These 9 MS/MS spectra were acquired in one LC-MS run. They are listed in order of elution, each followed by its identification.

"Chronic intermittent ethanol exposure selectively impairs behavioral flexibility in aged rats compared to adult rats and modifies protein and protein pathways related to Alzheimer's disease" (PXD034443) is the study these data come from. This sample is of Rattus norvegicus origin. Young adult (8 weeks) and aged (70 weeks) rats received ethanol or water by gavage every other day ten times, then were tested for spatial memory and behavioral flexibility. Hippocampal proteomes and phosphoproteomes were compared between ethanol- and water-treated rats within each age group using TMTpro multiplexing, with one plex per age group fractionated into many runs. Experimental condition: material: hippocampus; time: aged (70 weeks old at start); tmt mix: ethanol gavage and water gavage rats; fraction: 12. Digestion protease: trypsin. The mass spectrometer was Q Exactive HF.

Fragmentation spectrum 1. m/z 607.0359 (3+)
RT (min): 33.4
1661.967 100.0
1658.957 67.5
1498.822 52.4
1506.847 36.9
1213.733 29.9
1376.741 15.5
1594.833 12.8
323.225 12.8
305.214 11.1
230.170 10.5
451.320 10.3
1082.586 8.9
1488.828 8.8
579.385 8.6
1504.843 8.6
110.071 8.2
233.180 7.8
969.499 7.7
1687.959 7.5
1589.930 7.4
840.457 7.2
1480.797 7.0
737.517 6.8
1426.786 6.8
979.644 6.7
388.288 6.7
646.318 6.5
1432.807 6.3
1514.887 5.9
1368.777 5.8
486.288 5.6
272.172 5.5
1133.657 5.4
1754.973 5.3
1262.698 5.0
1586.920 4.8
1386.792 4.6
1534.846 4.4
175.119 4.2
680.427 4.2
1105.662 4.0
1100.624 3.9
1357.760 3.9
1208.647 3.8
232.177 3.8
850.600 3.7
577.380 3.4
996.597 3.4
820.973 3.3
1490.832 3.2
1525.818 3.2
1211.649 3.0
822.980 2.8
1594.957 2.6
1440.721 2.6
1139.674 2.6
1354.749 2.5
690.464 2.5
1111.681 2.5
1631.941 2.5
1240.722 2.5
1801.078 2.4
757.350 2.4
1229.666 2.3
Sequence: (+304.21)-K(+304.21)IEC(+57.02)TQK(+304.21) - 90%
Modifications: a TMTpro tag on the N-terminus, a TMTpro tag on K1, carbamidomethylation on C4 and a TMTpro tag on K7
Protein's organism: Rattus norvegicus
Neutral mass: 1818.086 Da
Fragment annotation: 305.214 -> intact tag; 451.320 -> y1; 579.385 -> y2; 680.427 -> y3; 737.517 -> b1; 840.457 -> y4; 850.600 -> b2; 969.499 -> y5; 979.644 -> b3; 1082.586 -> y6; 1111.681 -> a4; 1139.674 -> b4; 1240.722 -> b5; 1368.777 -> b6

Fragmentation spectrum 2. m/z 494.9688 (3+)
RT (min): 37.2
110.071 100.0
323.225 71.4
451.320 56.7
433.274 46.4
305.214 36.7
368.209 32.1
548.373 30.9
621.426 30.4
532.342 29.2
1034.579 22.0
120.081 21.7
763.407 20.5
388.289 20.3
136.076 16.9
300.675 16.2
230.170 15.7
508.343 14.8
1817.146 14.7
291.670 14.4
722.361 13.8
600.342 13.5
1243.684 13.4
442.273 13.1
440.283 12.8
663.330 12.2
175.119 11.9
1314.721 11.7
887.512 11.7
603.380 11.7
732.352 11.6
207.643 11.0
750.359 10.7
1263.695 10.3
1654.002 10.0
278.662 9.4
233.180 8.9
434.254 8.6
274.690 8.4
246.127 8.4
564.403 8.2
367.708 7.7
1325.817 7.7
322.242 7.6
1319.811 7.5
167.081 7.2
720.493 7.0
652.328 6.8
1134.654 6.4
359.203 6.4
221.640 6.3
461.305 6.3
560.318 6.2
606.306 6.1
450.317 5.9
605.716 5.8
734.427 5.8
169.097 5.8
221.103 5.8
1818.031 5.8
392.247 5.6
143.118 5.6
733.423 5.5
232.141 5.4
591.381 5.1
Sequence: (+304.21)-HTGYVGLK(+304.21) - 99%
Modifications: a TMTpro tag on the N-terminus and a TMTpro tag on K8
Protein's organism: Rattus norvegicus
Neutral mass: 1481.885 Da
Fragment annotation: 110.071 -> imm H; 136.076 -> imm Y; 221.640 -> b1^2+; 291.670 -> b3-H2O^2+; 300.675 -> b3^2+; 305.214 -> intact tag; 442.273 -> b1; 451.320 -> y1; 564.403 -> y2; 600.342 -> b3; 621.426 -> y3; 720.493 -> y4; 763.407 -> b4

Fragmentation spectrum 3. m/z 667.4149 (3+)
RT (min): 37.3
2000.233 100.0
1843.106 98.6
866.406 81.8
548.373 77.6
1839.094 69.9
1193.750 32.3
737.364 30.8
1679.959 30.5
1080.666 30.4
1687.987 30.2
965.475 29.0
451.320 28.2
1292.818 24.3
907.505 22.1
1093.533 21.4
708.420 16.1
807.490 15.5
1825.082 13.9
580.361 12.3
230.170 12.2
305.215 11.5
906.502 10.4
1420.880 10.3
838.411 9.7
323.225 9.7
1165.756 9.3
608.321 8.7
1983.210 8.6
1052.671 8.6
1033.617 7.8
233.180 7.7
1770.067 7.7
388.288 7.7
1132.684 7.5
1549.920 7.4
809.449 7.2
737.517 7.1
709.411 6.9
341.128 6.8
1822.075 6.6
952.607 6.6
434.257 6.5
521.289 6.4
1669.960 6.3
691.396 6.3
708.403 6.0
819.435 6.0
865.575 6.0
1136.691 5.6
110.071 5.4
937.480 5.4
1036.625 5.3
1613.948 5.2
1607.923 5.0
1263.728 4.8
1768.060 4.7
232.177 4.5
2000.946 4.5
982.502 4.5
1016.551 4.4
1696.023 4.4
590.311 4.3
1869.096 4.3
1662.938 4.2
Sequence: (+304.21)-K(+304.21)QSQLVQEK(+304.21) - 99%
Modifications: a TMTpro tag on the N-terminus, a TMTpro tag on K1 and a TMTpro tag on K9
Neutral mass: 1999.223 Da
Fragment annotation: 305.215 -> intact tag; 451.320 -> y1; 580.361 -> y2; 691.396 -> y3-NH3; 708.420 -> y3; 737.517 -> b1; 807.490 -> y4; 865.575 -> b2; 952.607 -> b3; 1052.671 -> a4; 1080.666 -> b4; 1165.756 -> a5; 1193.750 -> b5; 1263.728 -> y8; 1292.818 -> b6; 1420.880 -> b7; 1549.920 -> b8; 2000.233 -> p

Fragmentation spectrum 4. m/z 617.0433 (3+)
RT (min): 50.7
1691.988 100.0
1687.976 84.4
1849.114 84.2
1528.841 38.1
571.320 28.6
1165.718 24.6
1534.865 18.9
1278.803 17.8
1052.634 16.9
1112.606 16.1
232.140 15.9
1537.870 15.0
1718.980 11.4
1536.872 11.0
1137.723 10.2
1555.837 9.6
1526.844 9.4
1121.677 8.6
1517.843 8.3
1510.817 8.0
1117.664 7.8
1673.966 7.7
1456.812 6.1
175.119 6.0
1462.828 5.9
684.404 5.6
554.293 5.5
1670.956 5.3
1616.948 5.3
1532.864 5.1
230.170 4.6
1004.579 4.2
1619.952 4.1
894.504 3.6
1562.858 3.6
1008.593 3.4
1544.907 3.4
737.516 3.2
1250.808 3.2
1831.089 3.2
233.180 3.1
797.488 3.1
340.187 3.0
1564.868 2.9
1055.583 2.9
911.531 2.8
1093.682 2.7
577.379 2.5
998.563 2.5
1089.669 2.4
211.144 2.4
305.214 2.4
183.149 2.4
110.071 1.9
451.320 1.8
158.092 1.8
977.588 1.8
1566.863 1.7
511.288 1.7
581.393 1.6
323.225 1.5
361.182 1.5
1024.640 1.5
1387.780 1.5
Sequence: (+304.21)-K(+304.21)GGSNLIPLEGR - 99%
Modifications: a TMTpro tag on the N-terminus and a TMTpro tag on K1
Protein's organism: Rattus norvegicus
Neutral mass: 1848.108 Da
Fragment annotation: 158.092 -> y1-NH3; 175.119 -> y1; 232.140 -> y2; 305.214 -> intact tag; 340.187 -> PLE internal; 361.182 -> y3; 554.293 -> y5-NH3; 571.320 -> y5; 684.404 -> y6; 737.516 -> b1; 797.488 -> y7; 894.504 -> y8-NH3; 911.531 -> y8; 998.563 -> y9; 1024.640 -> a5; 1052.634 -> b5; 1055.583 -> y10; 1112.606 -> y11; 1137.723 -> a6; 1165.718 -> b6; 1250.808 -> a7; 1278.803 -> b7; 1849.114 -> p

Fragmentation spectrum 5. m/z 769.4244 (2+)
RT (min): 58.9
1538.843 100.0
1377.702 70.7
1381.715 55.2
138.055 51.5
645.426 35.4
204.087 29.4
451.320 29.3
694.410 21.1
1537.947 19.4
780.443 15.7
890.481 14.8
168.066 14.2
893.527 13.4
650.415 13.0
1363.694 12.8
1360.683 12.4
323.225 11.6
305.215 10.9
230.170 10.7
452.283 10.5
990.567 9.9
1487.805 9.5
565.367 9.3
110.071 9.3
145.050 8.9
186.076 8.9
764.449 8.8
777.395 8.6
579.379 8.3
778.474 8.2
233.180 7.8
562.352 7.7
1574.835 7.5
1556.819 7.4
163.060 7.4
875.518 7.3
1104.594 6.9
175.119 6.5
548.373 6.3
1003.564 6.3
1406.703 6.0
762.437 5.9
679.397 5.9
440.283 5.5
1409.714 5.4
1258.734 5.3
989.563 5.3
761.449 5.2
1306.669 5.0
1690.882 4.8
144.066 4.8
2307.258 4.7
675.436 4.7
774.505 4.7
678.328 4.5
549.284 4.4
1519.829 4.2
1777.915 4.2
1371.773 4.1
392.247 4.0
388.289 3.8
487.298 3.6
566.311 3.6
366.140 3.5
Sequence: (+304.21)-EDEVLLVSSSR - 90%
Modifications: a TMTpro tag on the N-terminus
Neutral mass: 1536.834 Da
Fragment annotation: 175.119 -> y1; 305.215 -> intact tag; 549.284 -> b2; 678.328 -> b3; 761.449 -> y7; 777.395 -> b4; 890.481 -> b5; 989.563 -> y9; 1003.564 -> b6; 1104.594 -> y10

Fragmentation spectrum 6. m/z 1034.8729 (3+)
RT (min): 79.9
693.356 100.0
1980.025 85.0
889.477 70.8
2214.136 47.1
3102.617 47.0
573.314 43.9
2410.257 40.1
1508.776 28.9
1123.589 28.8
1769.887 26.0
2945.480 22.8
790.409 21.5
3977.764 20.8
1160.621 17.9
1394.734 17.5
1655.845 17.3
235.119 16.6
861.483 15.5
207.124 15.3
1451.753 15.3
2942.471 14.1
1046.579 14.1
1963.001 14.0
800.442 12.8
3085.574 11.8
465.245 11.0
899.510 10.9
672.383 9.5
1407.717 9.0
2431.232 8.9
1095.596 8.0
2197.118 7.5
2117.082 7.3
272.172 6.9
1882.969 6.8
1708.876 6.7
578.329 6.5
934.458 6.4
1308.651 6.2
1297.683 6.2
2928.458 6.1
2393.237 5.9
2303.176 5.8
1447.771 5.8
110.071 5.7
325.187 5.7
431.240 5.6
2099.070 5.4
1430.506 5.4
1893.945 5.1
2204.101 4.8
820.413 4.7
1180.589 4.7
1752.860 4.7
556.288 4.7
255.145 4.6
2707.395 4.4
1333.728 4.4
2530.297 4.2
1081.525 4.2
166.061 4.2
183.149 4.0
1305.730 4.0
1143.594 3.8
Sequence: (+304.21)-C(+57.02)LDPVPHPINFGGPHNFVQVPGFPR - 99%
Modifications: a TMTpro tag on the N-terminus and carbamidomethylation on C1
Protein's organism: Rattus norvegicus
Neutral mass: 3101.597 Da
Fragment annotation: 110.071 -> imm H; 207.124 -> PH-CO internal; 235.119 -> PH internal; 255.145 -> y2-NH3; 272.172 -> y2; 325.187 -> PIN internal; 431.240 -> PVPH internal; 465.245 -> b1; 556.288 -> y5-NH3; 573.314 -> y5; 578.329 -> b2; 672.383 -> y6; 693.356 -> b3; 790.409 -> b4; 800.442 -> y7; 861.483 -> a5; 889.477 -> b5; 899.510 -> y8; 1046.579 -> y9; 1095.596 -> a7; 1123.589 -> b7; 1143.594 -> y10-NH3; 1160.621 -> y10; 1297.683 -> y11; 1305.730 -> a9; 1333.728 -> b9; 1394.734 -> y12; 1407.717 -> b23-NH3^2+; 1447.771 -> b10; 1451.753 -> y13; 1508.776 -> y14; 1655.845 -> y15; 1708.876 -> b13; 1752.860 -> y16-NH3; 1769.887 -> y16; 1882.969 -> y17; 1963.001 -> y18-NH3; 1980.025 -> y18; 2117.082 -> y19; 2197.118 -> y20-NH3; 2204.101 -> b17; 2214.136 -> y20; 2303.176 -> b18; 2393.237 -> y22-NH3; 2410.257 -> y22; 2431.232 -> b19; 2530.297 -> b20; 3102.617 -> p

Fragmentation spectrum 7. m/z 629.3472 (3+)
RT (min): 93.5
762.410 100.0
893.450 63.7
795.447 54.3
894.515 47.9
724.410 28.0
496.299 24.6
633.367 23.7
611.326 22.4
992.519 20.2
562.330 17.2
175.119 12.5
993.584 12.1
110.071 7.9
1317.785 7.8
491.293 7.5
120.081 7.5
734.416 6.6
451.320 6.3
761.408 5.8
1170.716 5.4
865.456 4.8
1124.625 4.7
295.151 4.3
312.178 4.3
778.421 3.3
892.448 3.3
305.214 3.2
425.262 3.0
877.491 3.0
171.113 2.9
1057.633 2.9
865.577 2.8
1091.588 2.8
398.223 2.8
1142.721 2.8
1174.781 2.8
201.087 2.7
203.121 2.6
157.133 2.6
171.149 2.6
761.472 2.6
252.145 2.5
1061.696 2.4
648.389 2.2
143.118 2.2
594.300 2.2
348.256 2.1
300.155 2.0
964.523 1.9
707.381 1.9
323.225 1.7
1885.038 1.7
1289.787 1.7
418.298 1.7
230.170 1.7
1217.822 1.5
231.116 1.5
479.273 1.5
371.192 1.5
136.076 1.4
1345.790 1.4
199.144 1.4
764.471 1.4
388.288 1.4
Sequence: (+304.21)-WAAEMVVALDALHR - 99%
Modifications: a TMTpro tag on the N-terminus
Protein's organism: Rattus norvegicus
Neutral mass: 1885.020 Da
Fragment annotation: 110.071 -> imm H; 143.118 -> VA-CO internal; 171.113 -> VA internal; 171.149 -> VV-CO internal; 175.119 -> y1; 199.144 -> VV internal; 201.087 -> AE internal; 203.121 -> MV-CO internal; 231.116 -> MV internal; 295.151 -> y2-NH3; 300.155 -> ALD internal; 305.214 -> intact tag; 312.178 -> y2; 371.192 -> ALDA internal; 398.223 -> y7^2+; 425.262 -> y3; 479.273 -> y4-NH3; 491.293 -> b1; 496.299 -> y4; 562.330 -> b2; 594.300 -> y5-NH3; 611.326 -> y5; 633.367 -> b3; 707.381 -> y6-NH3; 724.410 -> y6; 734.416 -> a4; 762.410 -> b4; 778.421 -> y7-NH3; 795.447 -> y7; 865.456 -> a5; 877.491 -> y8-NH3; 893.450 -> b5; 894.515 -> y8; 964.523 -> a6; 992.519 -> b6; 993.584 -> y9; 1091.588 -> b7; 1124.625 -> y10

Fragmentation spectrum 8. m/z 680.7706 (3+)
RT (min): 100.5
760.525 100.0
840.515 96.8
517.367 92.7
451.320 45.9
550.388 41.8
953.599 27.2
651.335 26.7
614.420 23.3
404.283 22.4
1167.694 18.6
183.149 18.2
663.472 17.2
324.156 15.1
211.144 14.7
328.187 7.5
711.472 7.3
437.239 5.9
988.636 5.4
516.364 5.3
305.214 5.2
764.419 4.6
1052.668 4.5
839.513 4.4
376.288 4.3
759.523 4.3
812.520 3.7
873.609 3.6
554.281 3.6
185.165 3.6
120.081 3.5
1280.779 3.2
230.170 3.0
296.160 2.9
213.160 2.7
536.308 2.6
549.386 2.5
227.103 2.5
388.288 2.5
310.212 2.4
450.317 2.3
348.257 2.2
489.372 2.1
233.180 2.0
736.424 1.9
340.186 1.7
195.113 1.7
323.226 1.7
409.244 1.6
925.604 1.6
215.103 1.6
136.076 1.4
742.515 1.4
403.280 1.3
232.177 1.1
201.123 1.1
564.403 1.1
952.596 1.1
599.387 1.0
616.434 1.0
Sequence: (+304.21)-VLPPELVDLPLVK(+304.21) - 99%
Modifications: a TMTpro tag on the N-terminus and a TMTpro tag on K13
Protein's organism: Rattus norvegicus
Neutral mass: 2039.290 Da
Fragment annotation: 183.149 -> LP-CO internal; 185.165 -> LV-CO internal; 195.113 -> PP internal; 211.144 -> LP internal; 213.160 -> LV internal; 215.103 -> VD internal; 227.103 -> PE internal; 305.214 -> intact tag; 310.212 -> PLV internal; 324.156 -> PPE internal; 328.187 -> LVD internal; 340.186 -> PEL internal; 376.288 -> a1; 404.283 -> b1; 437.239 -> LPPE internal; 451.320 -> y1; 489.372 -> a2; 517.367 -> b2; 536.308 -> PPELV internal; 550.388 -> y2; 554.281 -> PELVD internal; 614.420 -> b3; 651.335 -> PPELVD internal; 663.472 -> y3; 711.472 -> b4; 742.515 -> y4-H2O; 760.525 -> y4; 812.520 -> a5; 840.515 -> b5; 873.609 -> y5; 925.604 -> a6; 953.599 -> b6; 988.636 -> y6; 1052.668 -> b7; 1167.694 -> b8; 1280.779 -> b9

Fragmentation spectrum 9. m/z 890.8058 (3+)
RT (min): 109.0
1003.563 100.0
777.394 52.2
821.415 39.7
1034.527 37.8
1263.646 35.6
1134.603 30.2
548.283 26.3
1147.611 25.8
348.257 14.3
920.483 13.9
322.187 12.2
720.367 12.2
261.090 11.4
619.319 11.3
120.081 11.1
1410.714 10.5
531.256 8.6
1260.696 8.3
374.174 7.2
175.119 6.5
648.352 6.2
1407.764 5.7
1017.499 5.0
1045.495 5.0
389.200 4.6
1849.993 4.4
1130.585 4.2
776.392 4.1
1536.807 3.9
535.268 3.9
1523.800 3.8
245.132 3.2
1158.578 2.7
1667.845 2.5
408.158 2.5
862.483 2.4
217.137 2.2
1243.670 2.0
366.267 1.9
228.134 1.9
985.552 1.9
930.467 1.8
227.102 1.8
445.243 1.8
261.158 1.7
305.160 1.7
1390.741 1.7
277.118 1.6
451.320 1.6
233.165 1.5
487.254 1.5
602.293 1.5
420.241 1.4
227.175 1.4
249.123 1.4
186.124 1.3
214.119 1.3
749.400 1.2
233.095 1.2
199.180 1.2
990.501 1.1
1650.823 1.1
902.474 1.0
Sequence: (+304.21)-DDIEILMEFLLNVTTAPEFR - 99%
Modifications: a TMTpro tag on the N-terminus
Protein's organism: Rattus norvegicus
Neutral mass: 2669.396 Da
Fragment annotation: 120.081 -> imm F; 175.119 -> y1; 186.124 -> NV-CO internal; 199.180 -> IL-CO internal; 214.119 -> NV internal; 217.137 -> LM-CO internal; 227.102 -> PE internal; 227.175 -> IL internal; 228.134 -> LN internal; 233.095 -> ME-CO internal; 233.165 -> FL-CO internal; 245.132 -> LM internal; 249.123 -> EF-CO internal; 261.090 -> ME internal; 261.158 -> FL internal; 277.118 -> EF internal; 305.160 -> y2-NH3; 322.187 -> y2; 374.174 -> LME internal; 408.158 -> MEF internal; 420.241 -> b1; 531.256 -> y4-NH3; 535.268 -> b2; 548.283 -> y4; 602.293 -> y5-NH3; 619.319 -> y5; 648.352 -> b3; 720.367 -> y6; 749.400 -> a4; 777.394 -> b4; 821.415 -> y7; 902.474 -> y8-H2O; 920.483 -> y8; 985.552 -> b6-H2O; 1003.563 -> b6; 1017.499 -> y9-NH3; 1034.527 -> y9; 1130.585 -> y10-NH3; 1134.603 -> b7; 1147.611 -> y10; 1243.670 -> y11-NH3; 1260.696 -> y11; 1263.646 -> b8; 1390.741 -> y12-NH3; 1407.764 -> y12; 1410.714 -> b9; 1523.800 -> b10; 1536.807 -> y13; 1650.823 -> y14-NH3; 1667.845 -> y14; 1849.993 -> b13